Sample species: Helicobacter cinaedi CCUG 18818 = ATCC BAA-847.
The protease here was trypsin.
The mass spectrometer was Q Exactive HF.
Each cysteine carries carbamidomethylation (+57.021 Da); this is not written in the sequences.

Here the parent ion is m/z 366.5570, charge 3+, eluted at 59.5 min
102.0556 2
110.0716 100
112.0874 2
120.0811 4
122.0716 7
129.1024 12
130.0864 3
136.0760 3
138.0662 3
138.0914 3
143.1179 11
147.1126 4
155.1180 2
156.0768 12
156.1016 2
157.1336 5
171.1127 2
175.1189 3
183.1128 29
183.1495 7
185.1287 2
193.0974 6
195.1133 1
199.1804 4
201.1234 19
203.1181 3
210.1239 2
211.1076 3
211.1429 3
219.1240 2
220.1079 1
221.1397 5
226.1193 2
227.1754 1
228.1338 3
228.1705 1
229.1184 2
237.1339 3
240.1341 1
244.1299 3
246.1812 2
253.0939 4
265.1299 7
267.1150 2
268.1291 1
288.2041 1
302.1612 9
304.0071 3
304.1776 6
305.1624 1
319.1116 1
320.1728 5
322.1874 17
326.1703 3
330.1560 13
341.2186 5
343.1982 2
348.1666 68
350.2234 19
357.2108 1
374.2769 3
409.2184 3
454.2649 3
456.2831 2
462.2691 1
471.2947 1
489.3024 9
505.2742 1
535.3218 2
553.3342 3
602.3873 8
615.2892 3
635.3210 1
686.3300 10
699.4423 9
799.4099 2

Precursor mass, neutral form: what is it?
Result 1096.649 Da; calc: (m/z − 1.00728) × 3.

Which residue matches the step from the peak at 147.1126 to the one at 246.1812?
Gap: 99.0686 | Match: valine (V) | Residue mass: 99.0684

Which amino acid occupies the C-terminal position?
Lysine [K].

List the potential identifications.
EVGLPIDKVK
How sure: confident, 99%

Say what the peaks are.
y1 at 147.1126, y2 at 246.1812, y3 at 374.2769, y4 at 489.3024, y5 at 602.3873, y6 at 699.4423, y6^2 at 350.2234, b2 at 229.1184, y1-H2O at 129.1024, y1-NH3 at 130.0864, y2-H2O at 228.1705, y4-H2O at 471.2947, y6-H2O^2 at 341.2186, b2-H2O at 211.1076, b3-H2O at 268.1291, a1 at 102.0556, a2 at 201.1234